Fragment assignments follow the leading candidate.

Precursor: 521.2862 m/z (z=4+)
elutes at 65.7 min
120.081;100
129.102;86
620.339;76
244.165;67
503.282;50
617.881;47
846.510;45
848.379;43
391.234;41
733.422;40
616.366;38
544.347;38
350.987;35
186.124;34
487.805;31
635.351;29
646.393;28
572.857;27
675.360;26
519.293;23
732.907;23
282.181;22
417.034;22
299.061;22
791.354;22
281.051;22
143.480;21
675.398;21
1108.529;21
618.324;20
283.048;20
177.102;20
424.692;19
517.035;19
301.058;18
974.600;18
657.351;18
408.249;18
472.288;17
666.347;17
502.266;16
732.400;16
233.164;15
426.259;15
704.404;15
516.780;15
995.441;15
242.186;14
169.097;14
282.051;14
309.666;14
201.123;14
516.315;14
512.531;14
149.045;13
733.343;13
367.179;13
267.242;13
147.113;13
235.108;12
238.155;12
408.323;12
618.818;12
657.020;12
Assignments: 120.081 imm(F), 129.102 y1-H2O+, 147.113 y1+, 186.124 int KG, 242.186 b2+, 244.165 y2+, 282.181 b3-NH3+, 309.666 b5++, 367.179 b6++, 391.234 y3+, 424.692 b7++, 487.805 y8++, 502.266 y4-NH3+, 516.780 p-H2O++++, 517.035 p-NH3++++, 519.293 y4+, 544.347 y9++, 617.881 y10++, 618.324 b5+, 618.818 b10++, 620.339 y5+, 657.020 y16+++, 657.351 y16+++ iso1, 666.347 b11-H2O++, 675.360 b11++, 675.398 y11++, 732.907 y12++, 733.422 y6+, 846.510 y7+, 848.379 b7+, 974.600 y8+, 995.441 b8+, 1108.529 b9+
Rank 1: IKGFD[+57.0215]DDFIKLLTQFPK (tentative); or IK[+57.0215]GFDDDFIKLLTQFPK (doubtful)
Measured neutral mass: 2081.116 Da

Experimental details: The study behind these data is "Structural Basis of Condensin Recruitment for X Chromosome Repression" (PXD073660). The sample was obtained from Caenorhabditis elegans. Recorded for this sample: treatment: BS3 cross-linking; dose: 0.5 mM BS3; extract: in-gel trypsin digest of cross-linked bands. Peptides were generated by digestion with trypsin. The peptides were measured on Orbitrap Ascend.